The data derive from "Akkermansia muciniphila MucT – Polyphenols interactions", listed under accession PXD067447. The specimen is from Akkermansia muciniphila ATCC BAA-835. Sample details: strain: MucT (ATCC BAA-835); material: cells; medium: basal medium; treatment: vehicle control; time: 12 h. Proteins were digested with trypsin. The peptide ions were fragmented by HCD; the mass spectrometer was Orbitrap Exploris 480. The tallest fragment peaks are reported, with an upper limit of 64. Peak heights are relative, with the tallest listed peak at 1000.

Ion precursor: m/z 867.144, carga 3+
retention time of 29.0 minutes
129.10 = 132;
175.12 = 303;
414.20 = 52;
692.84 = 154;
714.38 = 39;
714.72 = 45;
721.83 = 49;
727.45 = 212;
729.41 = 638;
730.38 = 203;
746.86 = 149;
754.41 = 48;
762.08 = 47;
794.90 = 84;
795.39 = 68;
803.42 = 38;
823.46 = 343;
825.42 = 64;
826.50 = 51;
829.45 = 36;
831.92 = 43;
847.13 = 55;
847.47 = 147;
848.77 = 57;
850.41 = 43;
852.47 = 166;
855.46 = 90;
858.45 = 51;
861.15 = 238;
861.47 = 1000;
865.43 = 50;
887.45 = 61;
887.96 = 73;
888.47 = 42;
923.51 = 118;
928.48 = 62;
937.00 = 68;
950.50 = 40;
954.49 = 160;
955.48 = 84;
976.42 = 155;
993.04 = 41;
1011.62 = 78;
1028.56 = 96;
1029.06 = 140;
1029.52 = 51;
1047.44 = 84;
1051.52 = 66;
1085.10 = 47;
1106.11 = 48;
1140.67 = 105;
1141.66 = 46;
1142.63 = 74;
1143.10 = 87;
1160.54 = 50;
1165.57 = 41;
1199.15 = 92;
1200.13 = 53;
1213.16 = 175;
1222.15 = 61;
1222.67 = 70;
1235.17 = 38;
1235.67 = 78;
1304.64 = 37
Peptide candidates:
1) LGGADIARAEWYREGKVPLQTLR	fairly high, 90%
Modifications: none
Formula: C116H187N35O33
Share of listed intensity explained: 56%
Backbone bonds with an ion: 10 of 22
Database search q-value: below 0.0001
From protein: Small ribosomal subunit protein uS3 (rpsC, B2UMT3)
Precursor neutral mass: 2598.410 Da
Residues whose order the peaks leave open: G2-D5, I6-R8, A9-E10, W11-R13, G15-K16, P18-Q20, T21-L22
Annotated peaks:
mz,ion
175.12,y1
414.20,b5
727.45,y6
730.38,b13²⁺
754.41,b8
794.90,b14²⁺
823.46,y13²⁺
826.50,y7
829.45,y22³⁺
861.15,precursor-H2O³⁺
861.47,precursor-NH3³⁺
887.45,b16²⁺
887.96,b16²⁺ 13C
923.51,y15²⁺
928.48,b17-NH3²⁺
937.00,b17²⁺
954.49,b10
993.04,y16-NH3²⁺
1011.62,y9
1028.56,y17-NH3²⁺
1029.06,y17-NH3²⁺ 13C
1085.10,y18-NH3²⁺
1106.11,b20²⁺
1140.67,y10
1142.63,y19-NH3²⁺
1213.16,b22²⁺
1235.17,y22-NH3²⁺
1235.67,y22-NH3²⁺ 13C